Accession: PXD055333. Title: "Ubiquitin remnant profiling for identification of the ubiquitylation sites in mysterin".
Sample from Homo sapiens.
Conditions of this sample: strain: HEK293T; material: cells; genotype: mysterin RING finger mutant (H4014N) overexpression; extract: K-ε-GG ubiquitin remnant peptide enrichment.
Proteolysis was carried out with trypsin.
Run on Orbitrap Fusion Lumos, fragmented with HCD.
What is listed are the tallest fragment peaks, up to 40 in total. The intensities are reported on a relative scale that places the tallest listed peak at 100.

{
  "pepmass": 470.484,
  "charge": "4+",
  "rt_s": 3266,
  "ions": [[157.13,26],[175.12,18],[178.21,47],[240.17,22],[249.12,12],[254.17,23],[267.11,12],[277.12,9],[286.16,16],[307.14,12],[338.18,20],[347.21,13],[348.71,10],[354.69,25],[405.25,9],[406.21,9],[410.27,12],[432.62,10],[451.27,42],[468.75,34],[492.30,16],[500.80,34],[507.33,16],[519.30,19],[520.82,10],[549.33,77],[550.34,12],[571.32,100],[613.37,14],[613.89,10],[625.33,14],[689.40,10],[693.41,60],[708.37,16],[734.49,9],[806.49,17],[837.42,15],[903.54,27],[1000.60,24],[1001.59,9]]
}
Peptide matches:
#1 FEK(+114.04)NFYVEHPEVAR (good, 90%)
Formula: C86H123N23O25
Share of listed intensity explained: 28%
Backbone bonds with an ion: 6 of 13
Protein match: Probable ATP-dependent RNA helicase DDX17 (DDX17, Q92841)
Location: 130-143
Taxon: Homo sapiens
Stretches of unproven order: F1-E2, K3-Y6, P10-A13
Annotation: 175.12 (y1), 571.32 (y5), 286.16 (y5(2+)), 708.37 (y6), 354.69 (y6(2+)), 837.42 (y7), 468.75 (y8(2+)), 277.12 (b2), 249.12 (a2)